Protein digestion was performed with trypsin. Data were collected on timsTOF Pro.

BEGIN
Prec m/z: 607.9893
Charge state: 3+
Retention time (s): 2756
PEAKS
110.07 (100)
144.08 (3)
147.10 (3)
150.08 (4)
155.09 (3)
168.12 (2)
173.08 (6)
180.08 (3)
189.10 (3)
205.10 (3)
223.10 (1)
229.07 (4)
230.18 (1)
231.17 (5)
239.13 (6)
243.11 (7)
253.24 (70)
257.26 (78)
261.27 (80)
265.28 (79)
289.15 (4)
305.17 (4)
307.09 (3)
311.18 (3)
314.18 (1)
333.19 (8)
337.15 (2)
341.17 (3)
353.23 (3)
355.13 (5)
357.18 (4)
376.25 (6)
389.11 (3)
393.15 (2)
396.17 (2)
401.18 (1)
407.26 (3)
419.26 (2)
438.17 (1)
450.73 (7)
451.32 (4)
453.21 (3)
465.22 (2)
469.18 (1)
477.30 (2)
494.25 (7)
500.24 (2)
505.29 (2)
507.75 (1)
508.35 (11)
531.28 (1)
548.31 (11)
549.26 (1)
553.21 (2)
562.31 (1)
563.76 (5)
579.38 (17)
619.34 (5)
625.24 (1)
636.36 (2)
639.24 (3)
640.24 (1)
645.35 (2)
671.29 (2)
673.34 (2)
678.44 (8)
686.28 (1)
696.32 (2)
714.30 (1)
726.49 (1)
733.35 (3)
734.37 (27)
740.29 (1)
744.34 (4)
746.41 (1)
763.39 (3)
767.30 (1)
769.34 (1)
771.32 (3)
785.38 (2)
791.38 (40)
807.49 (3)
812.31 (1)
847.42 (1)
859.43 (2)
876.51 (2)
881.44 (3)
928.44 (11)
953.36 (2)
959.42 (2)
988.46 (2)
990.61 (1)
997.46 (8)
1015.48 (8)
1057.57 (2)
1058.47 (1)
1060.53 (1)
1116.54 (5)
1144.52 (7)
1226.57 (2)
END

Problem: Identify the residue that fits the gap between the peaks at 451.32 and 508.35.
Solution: The step is 57.03; glycine (G) has residue mass 57.02 and matches it.

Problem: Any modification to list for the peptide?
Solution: Affirmative: a TMTpro tag on the N-terminus and a TMTpro tag on K13.

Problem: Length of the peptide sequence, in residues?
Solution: 13 amino acid residues.

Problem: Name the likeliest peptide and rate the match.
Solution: (+304.21)-AEGGDGHSEVAGK(+304.21)
Chance of being right: 99%

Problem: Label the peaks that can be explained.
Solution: 110.07 Imm-H; 376.25 b1; 451.32 y1; 453.21 internal-HSEV; 477.30 a2; 505.29 b2; 508.35 y2; 562.31 b3; 563.76 b9-H2O(2+); 579.38 y3; 619.34 b4; 678.44 y4; 734.37 b5; 763.39 a6; 791.38 b6; 807.49 y5; 876.51 y6-H2O; 928.44 b7; 997.46 b8-H2O; 1015.48 b8; 1144.52 b9

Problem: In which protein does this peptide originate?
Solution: TELO2 interacting protein 2 (Tti2, A0A8C2M6D1), residues 101 to 113.